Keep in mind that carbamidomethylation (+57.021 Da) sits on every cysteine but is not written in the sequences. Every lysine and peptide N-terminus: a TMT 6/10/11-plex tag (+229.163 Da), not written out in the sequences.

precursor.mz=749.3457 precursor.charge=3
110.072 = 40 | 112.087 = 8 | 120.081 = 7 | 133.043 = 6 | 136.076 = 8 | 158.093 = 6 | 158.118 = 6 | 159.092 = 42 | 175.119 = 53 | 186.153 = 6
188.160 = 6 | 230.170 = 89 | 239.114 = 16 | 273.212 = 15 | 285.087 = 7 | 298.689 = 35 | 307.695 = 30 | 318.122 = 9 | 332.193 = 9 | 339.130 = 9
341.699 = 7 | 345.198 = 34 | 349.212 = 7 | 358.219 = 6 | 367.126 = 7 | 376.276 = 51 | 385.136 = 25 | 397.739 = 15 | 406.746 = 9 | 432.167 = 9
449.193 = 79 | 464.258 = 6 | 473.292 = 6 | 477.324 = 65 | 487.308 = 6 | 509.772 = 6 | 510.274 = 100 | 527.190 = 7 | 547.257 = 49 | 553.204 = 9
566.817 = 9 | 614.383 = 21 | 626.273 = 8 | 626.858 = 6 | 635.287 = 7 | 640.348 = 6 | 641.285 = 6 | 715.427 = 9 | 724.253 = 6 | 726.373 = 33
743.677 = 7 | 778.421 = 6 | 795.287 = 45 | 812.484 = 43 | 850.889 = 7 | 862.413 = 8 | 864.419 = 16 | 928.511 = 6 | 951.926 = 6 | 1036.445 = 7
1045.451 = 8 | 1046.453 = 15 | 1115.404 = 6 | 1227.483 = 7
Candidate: N(deam)SDKDIFGDACDNCR
Estimated probability: 99%
Calculated mass: 2245.0145 Da; Error: +0.3 ppm; Intensity explained: 47%; Cleavages seen: 9 of 14; Protein: Thrombospondin-4 (Thbs4, Q9Z1T2); Taxon: Mus musculus; Measured neutral mass: 2245.015 Da; Order taken from the database: S2-D3, K4-D5, G8-D9, C11-D12, N13-C14
Labelled peaks: 175.119 is y1, 449.193 is y3, 724.253 is y5, 795.287 is y6, 1227.483 is y10, 345.198 is b1, 547.257 is b3, 510.274 is b5++, 566.817 is b6++, 640.348 is b7++, 726.373 is b9++, 158.093 is y1-NH3, 318.122 is y2-NH3, 432.167 is y3-NH3, 743.677 is parent-NH3+++, 112.087 is imm R-NH3, 120.081 is imm F, 133.043 is imm C(cam), 230.170 is intact tag

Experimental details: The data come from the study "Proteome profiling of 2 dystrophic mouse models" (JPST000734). The origin of the sample is Mus musculus. Proteome profiling of tibialis anterior muscle from wild-type C57BL/6 mice and two dystrophin-deficient Duchenne muscular dystrophy models (mdx and mdx52) at three ages, with three mice per group. Each age was analysed as one TMT10 set containing all three genotypes, then fractionated by peptide isoelectric focusing. Recorded for this sample: strain: C57BL/6 background; material: tibialis anterior muscle; health: mixed: healthy and Duchenne muscular dystrophy models; multiplexed genotypes: wild type, mdx, mdx52 (3 mice each); fraction: IEF fraction 10. Protease used: trypsin. The mass spectrometer used was Q Exactive, with HCD as the fragmentation method.